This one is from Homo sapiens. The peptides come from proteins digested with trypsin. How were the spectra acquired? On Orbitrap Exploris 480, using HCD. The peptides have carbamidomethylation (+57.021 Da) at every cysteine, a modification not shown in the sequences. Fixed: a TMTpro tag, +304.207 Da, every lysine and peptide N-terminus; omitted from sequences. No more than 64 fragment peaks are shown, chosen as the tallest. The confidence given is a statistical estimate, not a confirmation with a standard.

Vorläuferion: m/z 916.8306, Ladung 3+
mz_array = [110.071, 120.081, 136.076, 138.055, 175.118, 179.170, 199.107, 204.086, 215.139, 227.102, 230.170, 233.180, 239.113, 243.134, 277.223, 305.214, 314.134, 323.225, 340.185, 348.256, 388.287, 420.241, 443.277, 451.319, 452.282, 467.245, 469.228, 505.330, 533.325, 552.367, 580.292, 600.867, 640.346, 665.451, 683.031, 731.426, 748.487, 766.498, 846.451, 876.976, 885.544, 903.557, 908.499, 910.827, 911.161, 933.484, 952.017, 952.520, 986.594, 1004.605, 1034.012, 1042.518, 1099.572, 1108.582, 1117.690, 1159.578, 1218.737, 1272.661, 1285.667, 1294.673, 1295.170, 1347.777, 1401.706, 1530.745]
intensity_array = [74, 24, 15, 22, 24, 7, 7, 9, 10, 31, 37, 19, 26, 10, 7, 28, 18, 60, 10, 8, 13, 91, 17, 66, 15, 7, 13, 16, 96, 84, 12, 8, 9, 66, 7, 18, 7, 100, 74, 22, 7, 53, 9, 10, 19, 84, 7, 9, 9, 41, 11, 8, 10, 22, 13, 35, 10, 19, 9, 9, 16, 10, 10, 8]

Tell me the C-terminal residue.
Lysine, symbol K.

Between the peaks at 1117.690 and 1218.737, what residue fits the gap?
The residue mass of threonine (T) is 101.048, which matches the gap of 101.047.

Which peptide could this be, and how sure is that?
DIPTN(+0.98)SPELEETLTHTITK
Confidence in the match: 0.99

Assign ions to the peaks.
451.319 -> y1, 552.367 -> y2, 665.451 -> y3, 766.498 -> y4, 903.557 -> y5, 452.282 -> y5^2+, 1004.605 -> y6, 1117.690 -> y7, 1218.737 -> y8, 1347.777 -> y9, 908.499 -> y13^2+, 952.017 -> y14^2+, 1108.582 -> y17^2+, 420.241 -> b1, 533.325 -> b2, 731.426 -> b4, 846.451 -> b5, 933.484 -> b6, 1159.578 -> b8, 1272.661 -> b9, 1401.706 -> b10, 1530.745 -> b11, 1042.518 -> b16^2+, 748.487 -> y4-18, 885.544 -> y5-18, 443.277 -> y5-18^2+, 986.594 -> y6-18, 600.867 -> y8-18^2+, 1099.572 -> y17-18^2+, 1034.012 -> b16-17^2+, 505.330 -> a2, 910.827 -> precursor-18^3+, 911.161 -> precursor-17^3+, 199.107 -> PT internal, 215.139 -> TL internal, 227.102 -> PE internal, 239.113 -> TH internal, 243.134 -> EL internal, 314.134 -> PTN(+0.98) internal, 340.185 -> PEL internal, 469.228 -> PELE internal, 110.071 -> imm. H, 305.214 -> intact tag, 952.520 -> y14^2+ M+1

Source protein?
Kininogen-1 (KNG1, P01042), residues 270 to 288.

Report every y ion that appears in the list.
y1, y2, y3, y4, y5, y6, y7, y8, y9, y13, y14 and y17.

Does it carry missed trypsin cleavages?
Zero missed sites.

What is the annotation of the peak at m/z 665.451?
The peak at m/z 665.451 is y3: the last 3 residues (ITK), charge 1+.